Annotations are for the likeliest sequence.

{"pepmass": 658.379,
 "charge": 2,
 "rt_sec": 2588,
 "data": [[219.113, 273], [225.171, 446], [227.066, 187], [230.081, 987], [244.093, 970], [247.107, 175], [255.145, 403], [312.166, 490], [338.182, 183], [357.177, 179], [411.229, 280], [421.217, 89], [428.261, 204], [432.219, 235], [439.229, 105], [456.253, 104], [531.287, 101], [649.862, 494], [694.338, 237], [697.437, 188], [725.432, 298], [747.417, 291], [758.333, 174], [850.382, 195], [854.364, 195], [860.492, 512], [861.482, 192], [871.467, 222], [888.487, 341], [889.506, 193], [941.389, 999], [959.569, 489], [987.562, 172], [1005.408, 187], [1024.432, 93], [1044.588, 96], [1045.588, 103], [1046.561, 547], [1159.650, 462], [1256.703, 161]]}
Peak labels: y2-NH3 255.145, y3-NH3 312.166, internal GELG 357.177, y4-NH3 411.229, y4 428.261, b4-NH3 439.229, b4 456.253, parent-NH3++ 649.862, a7 697.437, b7 725.432, y7 747.417, y8 860.492, b8-NH3 871.467, b8 888.487, a9 959.569, b9 987.562, b10 1044.588, b10 isotope 1045.588, y10 1046.561, y11 1159.650
Interpretation: RIGELGVYVGPR 99%
Modified residues: none | Molecular formula: C59H98N18O16 | Theoretical neutral mass: 1314.7408 Da | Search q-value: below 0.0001 | Neutral mass: 1314.743 Da

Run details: Sampled organism(s): Leishmania mexicana MHOM/GT/2001/U1103. The proteins underwent trypsin digestion. The instrument in this experiment was Q Exactive; ions were fragmented by HCD.